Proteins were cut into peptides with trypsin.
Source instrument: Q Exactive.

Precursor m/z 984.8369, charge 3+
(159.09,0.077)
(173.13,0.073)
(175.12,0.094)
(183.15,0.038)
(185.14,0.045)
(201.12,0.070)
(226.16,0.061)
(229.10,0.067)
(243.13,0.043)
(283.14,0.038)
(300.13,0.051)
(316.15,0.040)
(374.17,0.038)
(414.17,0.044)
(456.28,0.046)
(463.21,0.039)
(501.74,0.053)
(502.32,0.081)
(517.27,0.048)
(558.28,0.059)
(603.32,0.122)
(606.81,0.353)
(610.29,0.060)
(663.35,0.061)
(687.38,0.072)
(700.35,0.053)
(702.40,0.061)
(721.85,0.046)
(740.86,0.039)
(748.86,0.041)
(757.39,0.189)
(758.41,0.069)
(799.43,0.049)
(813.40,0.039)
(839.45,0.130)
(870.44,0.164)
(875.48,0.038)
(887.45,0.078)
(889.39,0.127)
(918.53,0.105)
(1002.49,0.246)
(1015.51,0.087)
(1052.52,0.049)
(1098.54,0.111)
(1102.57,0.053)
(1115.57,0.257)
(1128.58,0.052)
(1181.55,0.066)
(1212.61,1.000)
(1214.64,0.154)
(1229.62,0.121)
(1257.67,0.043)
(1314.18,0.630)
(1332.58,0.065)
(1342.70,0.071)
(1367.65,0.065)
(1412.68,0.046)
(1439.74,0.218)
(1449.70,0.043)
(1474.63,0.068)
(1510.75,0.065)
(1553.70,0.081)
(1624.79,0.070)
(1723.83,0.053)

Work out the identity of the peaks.
imm W at 159.09 | y1 at 175.12 | b2 at 226.16 | int. NNA at 300.13 | int. PFE at 374.17 | int. NNAN at 414.17 | b8++ at 501.74 | b9++ at 558.28 | y4 at 603.32 | y9++ at 606.81 | int. PFEHV at 610.29 | y10++ at 663.35 | y5 at 702.40 | b13-NH3++ at 748.86 | b13++ at 757.39 | y6 at 839.45 | b7 at 889.39 | b8 at 1002.49 | b9-NH3 at 1098.54 | b9 at 1115.57 | y9 at 1212.61 | b10 at 1214.64 | y23++ at 1412.68 | y11 at 1439.74 | y12 at 1510.75 | y13 at 1624.79

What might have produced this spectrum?
KPQEEYNILVNNANLPFEHVWLER (very strong)

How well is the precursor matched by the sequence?
The error is -1.4 ppm relative to the theoretical m/z of 984.8383.

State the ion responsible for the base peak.
For m/z 1212.61, the assignment is y9: the last 9 residues (PFEHVWLER), charge 1+.